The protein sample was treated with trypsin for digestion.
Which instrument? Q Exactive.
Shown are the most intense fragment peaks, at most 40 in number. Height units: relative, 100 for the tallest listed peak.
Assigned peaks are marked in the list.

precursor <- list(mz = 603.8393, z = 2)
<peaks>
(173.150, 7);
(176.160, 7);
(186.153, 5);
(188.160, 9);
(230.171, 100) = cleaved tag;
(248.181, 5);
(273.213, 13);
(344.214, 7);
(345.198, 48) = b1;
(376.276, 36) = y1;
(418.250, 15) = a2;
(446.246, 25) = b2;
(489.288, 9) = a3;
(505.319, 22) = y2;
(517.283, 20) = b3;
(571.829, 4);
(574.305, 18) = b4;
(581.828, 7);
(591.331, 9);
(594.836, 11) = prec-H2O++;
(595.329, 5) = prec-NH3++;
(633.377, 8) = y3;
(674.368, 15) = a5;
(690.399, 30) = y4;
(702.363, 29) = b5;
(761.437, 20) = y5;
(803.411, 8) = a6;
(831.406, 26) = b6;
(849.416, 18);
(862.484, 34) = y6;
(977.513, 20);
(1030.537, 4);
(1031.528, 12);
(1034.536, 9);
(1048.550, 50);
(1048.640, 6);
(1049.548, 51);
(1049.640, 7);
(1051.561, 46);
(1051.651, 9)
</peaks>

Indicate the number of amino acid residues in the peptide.
Peptide length = 7 residues.

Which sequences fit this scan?
(+229.16)-DTAGQEK(+229.16) (very high)

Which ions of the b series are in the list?
b1, b2, b3, b4, b5 and b6.

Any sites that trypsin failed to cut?
The peptide contains none.

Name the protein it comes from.
GTP-binding nuclear protein GSP1/CNR1 (GSP1, P32835), residues 67 to 73 (not unique: other genes encoding it, 1).